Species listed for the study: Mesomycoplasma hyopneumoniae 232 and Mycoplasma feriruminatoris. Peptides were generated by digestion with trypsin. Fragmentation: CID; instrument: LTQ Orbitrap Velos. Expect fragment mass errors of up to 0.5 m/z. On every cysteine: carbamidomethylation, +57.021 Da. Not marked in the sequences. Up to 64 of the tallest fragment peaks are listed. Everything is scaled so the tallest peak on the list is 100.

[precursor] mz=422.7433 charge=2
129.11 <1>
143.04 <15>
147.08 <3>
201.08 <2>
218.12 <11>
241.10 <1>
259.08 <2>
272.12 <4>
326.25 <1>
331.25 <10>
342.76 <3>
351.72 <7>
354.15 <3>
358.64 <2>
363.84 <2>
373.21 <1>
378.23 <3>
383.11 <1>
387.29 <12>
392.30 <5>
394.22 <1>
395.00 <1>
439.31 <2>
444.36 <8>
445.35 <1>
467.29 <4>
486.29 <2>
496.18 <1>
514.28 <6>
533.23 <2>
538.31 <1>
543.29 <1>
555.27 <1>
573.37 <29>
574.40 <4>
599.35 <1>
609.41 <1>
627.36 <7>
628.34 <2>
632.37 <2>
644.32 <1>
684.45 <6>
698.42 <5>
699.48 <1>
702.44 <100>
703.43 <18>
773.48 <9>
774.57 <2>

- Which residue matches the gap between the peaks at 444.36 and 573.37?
  Gap of 129.01 observed, consistent with residue mass 129.04 for glutamate (E).

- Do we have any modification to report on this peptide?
  No modification to report.

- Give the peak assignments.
  143.04 -> b2 | 147.08 -> y1 | 218.12 -> y2 | 272.12 -> b3 | 331.25 -> y3 | 342.76 -> y6-H2O^2+ | 351.72 -> y6^2+ | 378.23 -> y7-H2O^2+ | 387.29 -> y7^2+ | 444.36 -> y4 | 445.35 -> y4 M+1 | 514.28 -> b5 | 573.37 -> y5 | 574.40 -> y5 M+1 | 627.36 -> b6 | 628.34 -> b6 M+1 | 684.45 -> y6-H2O | 698.42 -> b7 | 699.48 -> b7 M+1 | 702.44 -> y6 | 703.43 -> y6 M+1 | 773.48 -> y7 | 774.57 -> y7 M+1

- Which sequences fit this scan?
  AAEEIIAK
Conf.: high, 99%

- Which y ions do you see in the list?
  y1, y2, y3, y4, y5, y6 and y7.